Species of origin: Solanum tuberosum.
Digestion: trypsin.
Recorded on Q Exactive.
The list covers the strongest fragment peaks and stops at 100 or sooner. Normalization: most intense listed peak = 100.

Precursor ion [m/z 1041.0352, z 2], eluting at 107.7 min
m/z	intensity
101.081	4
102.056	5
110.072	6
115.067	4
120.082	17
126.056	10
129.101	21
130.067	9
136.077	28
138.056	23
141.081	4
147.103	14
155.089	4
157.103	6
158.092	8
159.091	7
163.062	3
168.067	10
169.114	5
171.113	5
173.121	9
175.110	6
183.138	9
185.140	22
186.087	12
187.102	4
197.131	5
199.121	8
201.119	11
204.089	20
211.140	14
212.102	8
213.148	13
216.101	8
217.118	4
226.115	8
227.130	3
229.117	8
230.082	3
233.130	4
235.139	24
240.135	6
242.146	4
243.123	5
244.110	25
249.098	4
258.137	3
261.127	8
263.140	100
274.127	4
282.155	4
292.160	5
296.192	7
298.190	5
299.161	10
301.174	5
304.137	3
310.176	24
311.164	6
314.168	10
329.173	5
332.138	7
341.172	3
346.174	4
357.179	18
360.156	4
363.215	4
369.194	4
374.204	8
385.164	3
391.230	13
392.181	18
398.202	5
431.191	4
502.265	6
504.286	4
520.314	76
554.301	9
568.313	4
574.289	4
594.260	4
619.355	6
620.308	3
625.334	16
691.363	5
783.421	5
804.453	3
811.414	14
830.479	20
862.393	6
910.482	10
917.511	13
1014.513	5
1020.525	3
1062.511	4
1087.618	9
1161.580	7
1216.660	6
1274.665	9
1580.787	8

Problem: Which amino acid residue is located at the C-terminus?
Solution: Lysine (K)

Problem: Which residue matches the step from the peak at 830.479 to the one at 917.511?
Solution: The step is 87.032; serine (S) has residue mass 87.032 and matches it.

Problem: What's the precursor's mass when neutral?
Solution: 2080.056 Da, i.e. (m/z − 1.00728) × 2.

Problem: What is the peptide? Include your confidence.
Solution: YVEMAASLEGLSPNVPLYK
Confidence in the match: almost certain, 99%
Not ruled out: nothing close

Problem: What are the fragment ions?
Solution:
* 310.176 = y2
* 520.314 = y4
* 830.479 = y7
* 917.511 = y8
* 1087.618 = y10
* 1216.660 = y11
* 263.140 = b2
* 392.181 = b3
* 594.260 = b5
* 398.202 = SPNV internal
* 102.056 = immonium E
* 136.077 = immonium Y